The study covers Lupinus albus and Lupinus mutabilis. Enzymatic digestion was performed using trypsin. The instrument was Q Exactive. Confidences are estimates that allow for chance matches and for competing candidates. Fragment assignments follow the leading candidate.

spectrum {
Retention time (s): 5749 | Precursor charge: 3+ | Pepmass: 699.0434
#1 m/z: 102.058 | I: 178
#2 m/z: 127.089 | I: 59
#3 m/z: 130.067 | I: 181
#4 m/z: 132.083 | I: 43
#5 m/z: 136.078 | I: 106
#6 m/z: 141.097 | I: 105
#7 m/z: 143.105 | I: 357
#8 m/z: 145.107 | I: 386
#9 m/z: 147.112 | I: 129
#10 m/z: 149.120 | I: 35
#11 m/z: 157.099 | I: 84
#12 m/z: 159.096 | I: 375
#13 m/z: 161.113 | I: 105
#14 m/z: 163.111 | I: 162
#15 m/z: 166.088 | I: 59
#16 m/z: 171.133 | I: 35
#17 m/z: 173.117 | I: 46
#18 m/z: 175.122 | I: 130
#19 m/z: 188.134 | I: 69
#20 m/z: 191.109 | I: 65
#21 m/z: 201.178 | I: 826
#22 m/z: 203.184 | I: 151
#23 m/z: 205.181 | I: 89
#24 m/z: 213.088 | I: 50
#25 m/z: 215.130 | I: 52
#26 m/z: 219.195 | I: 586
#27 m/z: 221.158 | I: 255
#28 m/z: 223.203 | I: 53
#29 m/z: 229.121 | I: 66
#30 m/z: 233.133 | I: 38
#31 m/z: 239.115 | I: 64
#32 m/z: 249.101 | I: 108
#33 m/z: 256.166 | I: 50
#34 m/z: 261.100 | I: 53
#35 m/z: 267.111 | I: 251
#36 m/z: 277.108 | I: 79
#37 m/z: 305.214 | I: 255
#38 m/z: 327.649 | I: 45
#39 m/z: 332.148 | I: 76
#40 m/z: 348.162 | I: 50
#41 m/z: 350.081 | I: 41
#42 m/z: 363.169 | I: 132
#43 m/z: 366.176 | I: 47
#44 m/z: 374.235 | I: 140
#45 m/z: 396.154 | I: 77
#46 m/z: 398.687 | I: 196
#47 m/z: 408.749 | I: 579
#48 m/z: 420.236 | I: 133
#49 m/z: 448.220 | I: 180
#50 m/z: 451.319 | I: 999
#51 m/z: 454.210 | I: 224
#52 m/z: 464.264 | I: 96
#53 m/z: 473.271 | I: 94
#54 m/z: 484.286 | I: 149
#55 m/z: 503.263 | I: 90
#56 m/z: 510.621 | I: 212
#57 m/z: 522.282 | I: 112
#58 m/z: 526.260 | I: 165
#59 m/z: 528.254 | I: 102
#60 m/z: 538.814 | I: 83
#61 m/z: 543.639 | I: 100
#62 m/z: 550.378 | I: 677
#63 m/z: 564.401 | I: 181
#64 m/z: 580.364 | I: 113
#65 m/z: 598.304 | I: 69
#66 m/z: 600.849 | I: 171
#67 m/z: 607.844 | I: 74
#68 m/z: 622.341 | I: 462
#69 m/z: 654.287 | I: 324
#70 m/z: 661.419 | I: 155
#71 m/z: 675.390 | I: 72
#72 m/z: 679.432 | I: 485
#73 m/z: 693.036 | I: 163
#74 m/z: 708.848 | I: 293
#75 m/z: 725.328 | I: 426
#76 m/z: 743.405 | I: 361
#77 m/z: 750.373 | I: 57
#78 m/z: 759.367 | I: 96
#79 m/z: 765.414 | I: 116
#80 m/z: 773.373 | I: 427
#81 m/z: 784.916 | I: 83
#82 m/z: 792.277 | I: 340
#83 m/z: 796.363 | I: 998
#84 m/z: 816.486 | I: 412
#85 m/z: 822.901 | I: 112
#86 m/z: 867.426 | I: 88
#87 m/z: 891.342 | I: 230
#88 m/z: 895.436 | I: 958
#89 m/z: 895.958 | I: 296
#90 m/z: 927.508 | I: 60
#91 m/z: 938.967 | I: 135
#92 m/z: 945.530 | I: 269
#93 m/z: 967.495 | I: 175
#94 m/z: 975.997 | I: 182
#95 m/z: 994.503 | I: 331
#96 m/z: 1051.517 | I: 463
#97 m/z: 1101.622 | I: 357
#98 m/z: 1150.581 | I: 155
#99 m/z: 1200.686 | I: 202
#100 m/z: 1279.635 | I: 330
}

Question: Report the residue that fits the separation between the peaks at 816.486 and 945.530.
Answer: It works out to 129.044, which fits glutamate (E) (residue mass 129.043).

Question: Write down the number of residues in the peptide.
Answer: 14 residues.

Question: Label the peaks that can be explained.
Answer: 451.319 = y1 +K[iTRAQ8plex]; 550.378 = y2 +V; 679.432 = y3 +E; 816.486 = y4 +H; 408.749 = y4(2+); 945.530 = y5 +E; 473.271 = y5(2+); 1101.622 = y7 +GV; 1200.686 = y8 +V; 600.849 = y8(2+); 454.210 = b1 +[iTRAQ8plex]-C[Methylthio]; 654.287 = b3 +AE; 725.328 = b4 +A; 796.363 = b5 +A; 895.436 = b6 +V; 994.503 = b7 +V; 1051.517 = b8 +G; 1150.581 = b9 +V; 1279.635 = b10 +E; 708.848 = b11(2+) +H; 773.373 = b12(2+) +E; 822.901 = b13(2+) +V; 661.419 = y3-18; 927.508 = y5-18; 464.264 = y5-18(2+); 693.036 = precursor-18(3+); 157.099 = int. VG; 239.115 = int. EH-28; 249.101 = int. EH-18; 256.166 = int. VVG; 267.111 = int. EH; 366.176 = int. VEH; 396.154 = int. EHE; 305.214 = whole tag

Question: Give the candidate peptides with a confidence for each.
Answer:
* [iTRAQ8plex]-C[Methylthio]AEAAVVGVEHEVK[iTRAQ8plex] (very strong)

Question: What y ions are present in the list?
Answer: y1, y2, y3, y4, y5, y7 and y8.

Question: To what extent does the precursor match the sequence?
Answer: The theoretical m/z is 699.0427, which gives an error of +1.0 ppm.